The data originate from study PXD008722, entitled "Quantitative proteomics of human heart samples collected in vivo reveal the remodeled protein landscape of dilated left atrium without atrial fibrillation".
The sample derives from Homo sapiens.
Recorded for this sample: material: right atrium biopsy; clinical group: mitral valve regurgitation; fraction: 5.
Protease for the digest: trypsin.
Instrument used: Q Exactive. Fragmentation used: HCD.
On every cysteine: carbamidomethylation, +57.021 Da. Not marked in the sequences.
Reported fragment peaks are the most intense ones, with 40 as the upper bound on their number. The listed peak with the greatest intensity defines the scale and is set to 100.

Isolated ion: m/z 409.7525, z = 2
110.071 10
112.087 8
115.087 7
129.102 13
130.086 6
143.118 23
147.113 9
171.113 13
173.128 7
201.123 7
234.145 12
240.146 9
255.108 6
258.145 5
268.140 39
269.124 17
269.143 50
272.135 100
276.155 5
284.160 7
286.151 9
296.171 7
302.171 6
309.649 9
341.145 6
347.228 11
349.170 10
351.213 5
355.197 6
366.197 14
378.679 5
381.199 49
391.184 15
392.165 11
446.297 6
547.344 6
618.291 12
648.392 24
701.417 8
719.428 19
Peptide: VATTVISK
Assignment confidence: 0.99
PTMs: none
Precursor error: -0.6 ppm
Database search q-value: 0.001
Source protein: Plasma protease C1 inhibitor (SERPING1, P05155)
Position in protein: 45-52
Observed mass: 817.490 Da
Stretches of unproven order: none
Peak identities: 129.102 y1-H2O | 130.086 y1-NH3 | 143.118 a2 | 147.113 y1 | 171.113 b2 | 234.145 y2 | 284.160 int TTV-H2O | 302.171 int TTV | 347.228 y3 | 351.213 y7-H2O 2+ | 355.197 b4-H2O | 446.297 y4 | 547.344 y5 | 648.392 y6 | 701.417 y7-H2O | 719.428 y7